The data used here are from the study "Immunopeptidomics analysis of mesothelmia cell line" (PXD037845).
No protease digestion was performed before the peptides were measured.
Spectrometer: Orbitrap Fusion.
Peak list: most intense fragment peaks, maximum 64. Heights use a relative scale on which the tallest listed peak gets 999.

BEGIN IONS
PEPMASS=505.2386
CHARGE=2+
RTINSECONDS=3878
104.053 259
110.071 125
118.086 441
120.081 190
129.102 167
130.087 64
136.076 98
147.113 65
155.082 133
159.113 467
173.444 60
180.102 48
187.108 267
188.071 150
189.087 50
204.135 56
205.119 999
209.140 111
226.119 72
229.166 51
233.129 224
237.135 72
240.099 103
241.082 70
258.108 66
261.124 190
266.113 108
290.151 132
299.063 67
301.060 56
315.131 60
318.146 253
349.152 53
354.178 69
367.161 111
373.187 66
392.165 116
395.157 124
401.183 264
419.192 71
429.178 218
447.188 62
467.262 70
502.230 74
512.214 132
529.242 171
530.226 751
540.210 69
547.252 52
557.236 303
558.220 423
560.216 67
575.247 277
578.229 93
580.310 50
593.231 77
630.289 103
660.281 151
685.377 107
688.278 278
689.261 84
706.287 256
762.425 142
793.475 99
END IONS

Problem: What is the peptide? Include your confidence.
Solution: QEGPYMVSV
Certainty: firm, 99%
Other possibilities: n/a

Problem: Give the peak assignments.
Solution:
104.05 → imm M
118.09 → y1
136.08 → imm Y
155.08 → int. GP
187.11 → y2-H2O
205.12 → y2
233.13 → int. PY-CO
240.10 → b2-H2O
241.08 → b2-NH3
258.11 → b2
261.12 → int. PY
315.13 → b3
318.15 → int. GPY
392.17 → int. PYM
395.16 → b4-NH3
447.19 → int. EGPY
547.25 → a5
557.24 → b5-H2O
558.22 → b5-NH3
575.25 → b5
688.28 → b6-H2O
689.26 → b6-NH3
706.29 → b6

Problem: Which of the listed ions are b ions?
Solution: b2, b3, b5 and b6.